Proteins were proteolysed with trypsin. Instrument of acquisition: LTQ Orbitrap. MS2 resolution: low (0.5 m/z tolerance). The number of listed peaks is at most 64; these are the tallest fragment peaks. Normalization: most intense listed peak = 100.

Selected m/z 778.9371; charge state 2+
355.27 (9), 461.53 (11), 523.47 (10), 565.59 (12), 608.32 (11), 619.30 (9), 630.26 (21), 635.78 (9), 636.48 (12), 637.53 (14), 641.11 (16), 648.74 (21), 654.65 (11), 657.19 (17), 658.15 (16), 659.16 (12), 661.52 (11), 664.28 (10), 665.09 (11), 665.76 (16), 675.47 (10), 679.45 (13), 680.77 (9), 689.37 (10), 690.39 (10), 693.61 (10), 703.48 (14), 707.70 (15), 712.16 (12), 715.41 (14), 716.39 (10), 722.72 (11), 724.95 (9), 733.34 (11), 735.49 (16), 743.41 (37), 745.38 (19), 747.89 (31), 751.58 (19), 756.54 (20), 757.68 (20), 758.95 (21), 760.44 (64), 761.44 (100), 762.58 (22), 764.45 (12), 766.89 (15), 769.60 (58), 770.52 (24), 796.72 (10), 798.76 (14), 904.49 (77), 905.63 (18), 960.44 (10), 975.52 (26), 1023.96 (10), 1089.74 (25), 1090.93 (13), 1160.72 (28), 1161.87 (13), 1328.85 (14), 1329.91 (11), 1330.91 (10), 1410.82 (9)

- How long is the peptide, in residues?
  16 amino acid residues.

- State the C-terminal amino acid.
  Lysine, K.

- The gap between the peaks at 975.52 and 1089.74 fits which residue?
  The residue matching the gap of 114.22 is asparagine (N), residue mass 114.04.

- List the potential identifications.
  #1 ILGLANAGGDTINSIK, near certain

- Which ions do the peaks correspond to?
  y4 461.53
y6 675.47
y9 904.49
y10 975.52
y11 1089.74
y12 1160.72
y13²⁺ 637.53
y15²⁺ 722.72
b15 1410.82
b7-NH3 636.48
prec-H2O²⁺ 769.60
y9 13C 905.63
y11 13C 1090.93
y12 13C 1161.87

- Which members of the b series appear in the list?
  b15.

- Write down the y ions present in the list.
  y4, y6, y9, y10, y11, y12, y13 and y15.